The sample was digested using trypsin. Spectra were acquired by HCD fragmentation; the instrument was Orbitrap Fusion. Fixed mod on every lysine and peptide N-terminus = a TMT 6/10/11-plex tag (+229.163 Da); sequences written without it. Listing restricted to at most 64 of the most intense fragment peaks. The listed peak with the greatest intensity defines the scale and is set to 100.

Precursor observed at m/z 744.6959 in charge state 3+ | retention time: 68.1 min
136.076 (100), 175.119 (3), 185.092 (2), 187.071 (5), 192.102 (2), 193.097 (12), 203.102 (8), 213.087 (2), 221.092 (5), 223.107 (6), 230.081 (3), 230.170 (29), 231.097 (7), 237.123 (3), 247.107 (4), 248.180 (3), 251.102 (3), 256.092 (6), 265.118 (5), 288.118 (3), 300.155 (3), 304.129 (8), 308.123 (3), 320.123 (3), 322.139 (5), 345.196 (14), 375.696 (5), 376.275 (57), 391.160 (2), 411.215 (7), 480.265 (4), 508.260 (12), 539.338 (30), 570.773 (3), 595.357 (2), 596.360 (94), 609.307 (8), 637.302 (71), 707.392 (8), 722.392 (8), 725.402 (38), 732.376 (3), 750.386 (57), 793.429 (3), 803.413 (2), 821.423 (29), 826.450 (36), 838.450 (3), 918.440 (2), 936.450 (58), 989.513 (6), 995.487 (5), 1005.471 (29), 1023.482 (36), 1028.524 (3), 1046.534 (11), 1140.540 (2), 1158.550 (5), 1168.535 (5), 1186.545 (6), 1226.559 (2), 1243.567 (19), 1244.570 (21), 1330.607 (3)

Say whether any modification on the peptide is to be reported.
None to report.

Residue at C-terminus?
Residue: lysine (K).

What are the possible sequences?
DYELADSYGYTEGYK
Confidence: 99%

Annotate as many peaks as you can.
136.08	immonium Y
187.07	int AD
193.10	int YG-28
203.10	int TE-28
213.09	int TE-18
221.09	int YG
223.11	int SY-28
230.17	whole tag
231.10	int TE
237.12	int YT-28
247.11	int YT-18
251.10	int SY
265.12	int YT
288.12	int TEG
300.16	int LAD
304.13	int GYT-18
308.12	int SYG
322.14	int GYT
345.20	b1
376.28	y1
480.27	a2
508.26	b2
539.34	y2
596.36	y3
609.31	a3
637.30	b3
707.39	y4-18
722.39	a4
725.40	y4
732.38	b4-18
750.39	b4
793.43	a5
803.41	b5-18
821.42	b5
826.45	y5
918.44	b6-18
936.45	b6
989.51	y6
995.49	a7
1005.47	b7-18
1023.48	b7
1028.52	y7-18
1046.53	y7
1158.55	a8
1168.54	b8-18
1186.55	b8
1243.57	b9
1244.57	b9 13C